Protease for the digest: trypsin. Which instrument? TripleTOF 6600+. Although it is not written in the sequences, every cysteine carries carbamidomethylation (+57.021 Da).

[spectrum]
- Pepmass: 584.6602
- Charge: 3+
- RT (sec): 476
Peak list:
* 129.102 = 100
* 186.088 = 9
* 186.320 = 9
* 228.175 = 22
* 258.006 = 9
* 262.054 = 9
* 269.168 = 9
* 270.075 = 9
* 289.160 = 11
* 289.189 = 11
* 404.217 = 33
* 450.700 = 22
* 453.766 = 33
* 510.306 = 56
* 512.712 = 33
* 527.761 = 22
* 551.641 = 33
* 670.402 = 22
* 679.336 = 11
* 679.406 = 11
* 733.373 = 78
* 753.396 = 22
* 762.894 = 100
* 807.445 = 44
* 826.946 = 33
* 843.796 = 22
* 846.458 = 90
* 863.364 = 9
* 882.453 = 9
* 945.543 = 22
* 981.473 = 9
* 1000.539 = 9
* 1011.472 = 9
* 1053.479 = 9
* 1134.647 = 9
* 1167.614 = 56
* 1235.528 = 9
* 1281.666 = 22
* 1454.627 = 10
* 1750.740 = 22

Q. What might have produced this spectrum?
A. VKDKAQHVITLDQEK 99%

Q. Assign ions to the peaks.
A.
129.102: y(1)-H2O
228.175: b(2)
404.217: y(3)
453.766: b(8)++
510.306: b(9)++
551.641: y(14)+++
733.373: y(6)
762.894: y(13)++
807.445: b(7)
826.946: y(14)++
846.458: y(7)
945.543: y(8)
1281.666: y(11)